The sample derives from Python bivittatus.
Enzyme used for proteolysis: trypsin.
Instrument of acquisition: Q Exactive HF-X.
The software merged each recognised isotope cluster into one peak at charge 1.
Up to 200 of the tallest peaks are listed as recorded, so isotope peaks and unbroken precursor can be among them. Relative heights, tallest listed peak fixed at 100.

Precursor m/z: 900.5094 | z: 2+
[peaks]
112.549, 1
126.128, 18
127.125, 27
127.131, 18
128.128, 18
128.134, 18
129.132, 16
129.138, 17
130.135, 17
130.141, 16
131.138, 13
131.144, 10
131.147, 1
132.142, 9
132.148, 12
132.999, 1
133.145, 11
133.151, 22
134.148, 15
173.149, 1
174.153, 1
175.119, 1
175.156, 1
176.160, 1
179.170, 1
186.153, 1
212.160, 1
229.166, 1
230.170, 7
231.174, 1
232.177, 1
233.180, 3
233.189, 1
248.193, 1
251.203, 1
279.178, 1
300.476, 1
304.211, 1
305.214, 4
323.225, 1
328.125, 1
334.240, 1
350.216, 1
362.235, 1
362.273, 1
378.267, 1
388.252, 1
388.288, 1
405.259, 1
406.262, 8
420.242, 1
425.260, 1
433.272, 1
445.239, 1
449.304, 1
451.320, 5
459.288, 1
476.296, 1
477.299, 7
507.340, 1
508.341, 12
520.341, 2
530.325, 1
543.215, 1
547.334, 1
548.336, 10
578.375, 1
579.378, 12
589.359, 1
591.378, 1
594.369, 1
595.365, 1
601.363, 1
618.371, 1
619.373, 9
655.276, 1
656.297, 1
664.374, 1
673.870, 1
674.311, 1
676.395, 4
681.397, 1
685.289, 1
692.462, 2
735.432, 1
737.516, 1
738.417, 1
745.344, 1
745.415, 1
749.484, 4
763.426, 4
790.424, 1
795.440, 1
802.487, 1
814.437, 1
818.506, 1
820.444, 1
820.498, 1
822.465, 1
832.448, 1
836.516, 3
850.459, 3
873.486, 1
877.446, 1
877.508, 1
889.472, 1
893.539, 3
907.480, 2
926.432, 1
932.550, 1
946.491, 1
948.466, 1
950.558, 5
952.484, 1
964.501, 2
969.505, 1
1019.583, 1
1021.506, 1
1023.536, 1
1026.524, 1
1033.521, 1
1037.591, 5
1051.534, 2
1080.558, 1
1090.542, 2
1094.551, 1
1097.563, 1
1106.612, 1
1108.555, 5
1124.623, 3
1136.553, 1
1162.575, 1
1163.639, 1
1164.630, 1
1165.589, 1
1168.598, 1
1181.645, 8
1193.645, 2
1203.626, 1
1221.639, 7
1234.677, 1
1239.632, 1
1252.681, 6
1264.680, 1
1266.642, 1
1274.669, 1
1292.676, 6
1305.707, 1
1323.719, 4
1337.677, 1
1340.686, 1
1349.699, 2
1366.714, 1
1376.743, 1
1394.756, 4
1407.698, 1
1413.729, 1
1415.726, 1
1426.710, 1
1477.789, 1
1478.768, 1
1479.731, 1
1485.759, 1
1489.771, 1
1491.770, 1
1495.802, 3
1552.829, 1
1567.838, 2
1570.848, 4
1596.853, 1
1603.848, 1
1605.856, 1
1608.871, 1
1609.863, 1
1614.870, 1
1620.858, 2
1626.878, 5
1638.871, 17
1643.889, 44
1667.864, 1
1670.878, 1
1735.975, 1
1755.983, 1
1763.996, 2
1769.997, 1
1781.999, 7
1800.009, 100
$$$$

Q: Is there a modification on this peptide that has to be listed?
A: Yes. Present: a TMTpro tag on the N-terminus and a TMTpro tag on K15.

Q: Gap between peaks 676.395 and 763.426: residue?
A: The gap comes to 87.031. The residue that fits is serine (S), residue mass 87.032.

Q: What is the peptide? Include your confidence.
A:
* [+304.2071]-TAAAGSSGGSGIAGK[+304.2071], almost certain

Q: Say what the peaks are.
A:
* 126.128 = reporter ion
* 127.125 = reporter ion
* 127.131 = reporter ion
* 128.128 = reporter ion
* 128.134 = reporter ion
* 129.132 = reporter ion
* 129.138 = reporter ion
* 130.135 = reporter ion
* 130.141 = reporter ion
* 131.138 = reporter ion
* 131.144 = reporter ion
* 131.147 = reporter ion
* 132.142 = reporter ion
* 132.148 = reporter ion
* 133.145 = reporter ion
* 133.151 = reporter ion
* 134.148 = reporter ion
* 305.214 = whole tag
* 378.267 = a1+
* 406.262 = b1+
* 449.304 = a2+
* 451.320 = y1+
* 459.288 = b2-H2O+
* 477.299 = b2+
* 508.341 = y2+
* 520.341 = a3+
* 530.325 = b3-H2O+
* 548.336 = b3+
* 579.378 = y3+
* 591.378 = a4+
* 601.363 = b4-H2O+
* 619.373 = b4+
* 676.395 = b5+
* 692.462 = y4+
* 735.432 = a6+
* 745.415 = b6-H2O+
* 749.484 = y5+
* 763.426 = b6+
* 818.506 = y6-H2O+
* 822.465 = a7+
* 832.448 = b7-H2O+
* 836.516 = y6+
* 850.459 = b7+
* 889.472 = b8-H2O+
* 893.539 = y7+
* 907.480 = b8+
* 932.550 = y8-H2O+
* 946.491 = b9-H2O+
* 950.558 = y8+
* 964.501 = b9+
* 1019.583 = y9-H2O+
* 1023.536 = a10+
* 1033.521 = b10-H2O+
* 1037.591 = y9+
* 1051.534 = b10+
* 1080.558 = a11+
* 1090.542 = b11-H2O+
* 1106.612 = y10-H2O+
* 1108.555 = b11+
* 1124.623 = y10+
* 1163.639 = y11-H2O+
* 1181.645 = y11+
* 1193.645 = a12+
* 1203.626 = b12-H2O+
* 1221.639 = b12+
* 1234.677 = y12-H2O+
* 1252.681 = y12+
* 1264.680 = a13+
* 1274.669 = b13-H2O+
* 1292.676 = b13+
* 1305.707 = y13-H2O+
* 1323.719 = y13+
* 1349.699 = b14+
* 1376.743 = y14-H2O+
* 1394.756 = y14+
* 1800.009 = p+

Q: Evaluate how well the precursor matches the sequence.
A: Referenced to the computed m/z of 900.5090, the error is +0.5 ppm.

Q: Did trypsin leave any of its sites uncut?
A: It has none.

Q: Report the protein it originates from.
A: Tensin-1 isoform X1 (TNS1, A0A9F5IFA6), residues 1252 to 1266.